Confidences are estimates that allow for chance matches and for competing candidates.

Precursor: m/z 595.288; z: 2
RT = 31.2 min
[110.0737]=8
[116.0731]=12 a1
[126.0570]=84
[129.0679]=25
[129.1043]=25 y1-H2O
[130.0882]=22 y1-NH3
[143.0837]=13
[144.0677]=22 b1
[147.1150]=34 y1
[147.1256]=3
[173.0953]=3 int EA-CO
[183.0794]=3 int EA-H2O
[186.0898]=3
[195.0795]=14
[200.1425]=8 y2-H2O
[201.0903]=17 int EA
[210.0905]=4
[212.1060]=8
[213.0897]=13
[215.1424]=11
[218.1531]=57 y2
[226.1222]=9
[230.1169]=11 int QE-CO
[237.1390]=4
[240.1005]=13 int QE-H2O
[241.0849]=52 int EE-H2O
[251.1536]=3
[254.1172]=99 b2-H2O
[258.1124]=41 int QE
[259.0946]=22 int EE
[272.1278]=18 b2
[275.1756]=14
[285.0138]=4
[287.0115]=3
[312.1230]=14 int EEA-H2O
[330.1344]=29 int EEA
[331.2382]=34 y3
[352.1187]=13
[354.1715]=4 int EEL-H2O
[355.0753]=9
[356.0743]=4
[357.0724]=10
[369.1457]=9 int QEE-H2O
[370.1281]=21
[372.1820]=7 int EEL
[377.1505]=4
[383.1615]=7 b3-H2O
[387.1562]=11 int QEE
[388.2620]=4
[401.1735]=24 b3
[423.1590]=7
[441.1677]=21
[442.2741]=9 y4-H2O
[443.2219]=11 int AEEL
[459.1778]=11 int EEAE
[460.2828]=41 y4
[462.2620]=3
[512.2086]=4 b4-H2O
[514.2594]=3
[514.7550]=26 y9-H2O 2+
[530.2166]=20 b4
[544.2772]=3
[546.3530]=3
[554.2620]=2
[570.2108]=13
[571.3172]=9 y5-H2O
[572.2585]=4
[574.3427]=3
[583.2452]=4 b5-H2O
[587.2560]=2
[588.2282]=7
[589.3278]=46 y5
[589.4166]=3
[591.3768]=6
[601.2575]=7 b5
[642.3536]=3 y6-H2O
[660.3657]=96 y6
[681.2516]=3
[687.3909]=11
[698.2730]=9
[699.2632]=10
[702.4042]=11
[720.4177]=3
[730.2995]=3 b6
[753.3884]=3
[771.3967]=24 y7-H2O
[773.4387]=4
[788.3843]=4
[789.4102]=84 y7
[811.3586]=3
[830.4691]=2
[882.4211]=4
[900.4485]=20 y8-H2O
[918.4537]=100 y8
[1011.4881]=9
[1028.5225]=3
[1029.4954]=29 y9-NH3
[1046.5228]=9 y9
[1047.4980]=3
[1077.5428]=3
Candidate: [Acetyl]-TQEEAEELAK
Assignment confidence: near certain
Other candidates: none
Modifications: acetylation on the N-terminus; Intensity explained: 72%; Bond coverage: 9 of 9; Protein match: Glucose-fructose oxidoreductase domain-containing protein 1 (GFOD1, Q9NXC2); Protein's organism: Homo sapiens; Measured neutral mass: 1188.561 Da; Residues the ladder does not order: none

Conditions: organism=Homo sapiens. Digestion protease: trypsin. Fragmentation technique: HCD.